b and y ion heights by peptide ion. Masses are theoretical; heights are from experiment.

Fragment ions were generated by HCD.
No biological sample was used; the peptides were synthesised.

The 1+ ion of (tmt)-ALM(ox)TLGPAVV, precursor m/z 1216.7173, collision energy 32
301.207 48 b1
385.245 10 y4
414.291 88 b2
442.266 8 y5
561.327 55 b3
662.374 74 b4
775.459 100 b5
832.480 75 b6
1000.570 34 b8
1099.638 36 b9

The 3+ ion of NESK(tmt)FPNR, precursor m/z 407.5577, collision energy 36
175.119 88 y1
193.611 9 y3++
244.093 11 b2
289.162 11 y2
386.215 100 y3
445.774 20 y5++
489.290 69 y6++
533.283 35 y4
553.811 9 y7++

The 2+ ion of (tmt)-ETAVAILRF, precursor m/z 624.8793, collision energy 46
166.086 3 y1
322.187 7 y2
359.213 21 b1
435.271 3 y3
460.260 20 b2
531.298 67 b3
619.393 3 y5
630.366 85 b4
701.403 100 b5
718.461 3 y6
789.498 8 y7
814.487 15 b6
890.546 9 y8
927.571 4 b7

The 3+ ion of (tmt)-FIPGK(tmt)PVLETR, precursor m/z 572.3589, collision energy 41
175.119 56 y1
276.167 100 y2
377.239 96 b1
405.209 3 y3
490.323 58 b2
501.331 69 b5++
518.293 6 y4
536.340 4 y7++
549.857 4 b6++
564.851 2 y8++
599.392 31 b7++
613.377 91 y9++
617.362 1 y5
644.397 4 b4
655.934 14 b8++
669.919 19 y10++
714.414 34 y6
720.455 23 b9++
770.979 5 b10++
1128.694 4 y8
1225.747 23 y9

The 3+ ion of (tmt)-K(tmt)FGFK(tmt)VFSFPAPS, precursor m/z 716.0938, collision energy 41
203.103 100 y2
274.140 3 y3
294.218 2 b1++
367.752 2 b2++
371.193 2 y4
396.263 1 b3++
469.797 1 b4++
587.428 8 b1
648.426 20 b5++
697.960 17 b6++
734.497 3 b2
771.494 22 b7++
791.518 1 b3
815.010 33 b8++
888.544 9 b9++
937.071 2 b10++
938.586 2 b4

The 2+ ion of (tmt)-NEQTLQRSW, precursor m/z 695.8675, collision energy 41
205.097 47 y1
292.129 22 y2
344.213 46 b1
345.190 7 y5++
448.230 16 y3
473.256 69 b2
550.307 17 b7++
576.289 11 y4
593.823 7 b8++
601.314 79 b3
689.373 17 y5
702.362 100 b4
790.421 18 y6
815.446 48 b5
918.479 32 y7
943.505 26 b6
1047.522 57 y8

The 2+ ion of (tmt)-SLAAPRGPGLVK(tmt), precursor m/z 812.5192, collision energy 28
317.202 39 b1
376.276 100 y1
430.286 45 b2
475.344 19 y2
501.323 79 b3
526.843 22 y8++
562.361 12 y9++
572.361 96 b4
597.880 8 y10++
624.885 13 b11++
654.422 12 y11++
742.502 22 y5
799.524 52 y6
825.514 34 b6
882.536 9 b7
1052.678 38 y8
1123.715 27 y9
1149.694 13 b10
1194.752 36 y10
1248.763 24 b11
1307.836 19 y11

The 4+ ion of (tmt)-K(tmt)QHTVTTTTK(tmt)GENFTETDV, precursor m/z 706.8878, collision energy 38
118.086 16 y1
233.113 27 y2
294.218 6 b1++
318.536 4 b4+++
334.161 7 y3
358.247 5 b2++
426.776 21 b3++
477.300 30 b4++
526.834 28 b5++
577.358 22 b6++
587.428 8 b1
605.375 35 b10+++
624.382 13 b11+++
627.882 7 b7++
667.396 52 b12+++
705.411 100 b13+++
754.433 24 b14+++
788.116 12 b15+++
831.130 13 b16+++

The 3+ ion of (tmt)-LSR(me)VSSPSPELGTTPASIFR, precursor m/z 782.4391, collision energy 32
175.119 40 y1
300.705 9 b3++
322.187 5 y2
345.700 19 y6++
393.755 6 b5++
396.224 5 y7++
435.271 3 y3
437.271 14 b6++
485.798 4 b7++
522.303 100 y4
529.314 30 b8++
531.801 6 y10++
577.840 3 b9++
593.341 8 y5
642.361 100 b10++
644.848 24 y12++
690.393 83 y6
698.904 50 b11++
727.414 30 b12++
777.938 24 b13++
791.441 35 y7
828.462 32 b14++
873.536 4 b6
892.489 18 y8
912.507 4 b16++
949.510 94 y9
956.023 6 b17++
1012.565 2 b18++
1057.620 15 b8
1062.594 16 y10
1086.099 2 b19++
1191.637 4 y11
1283.716 6 b10
1288.690 8 y12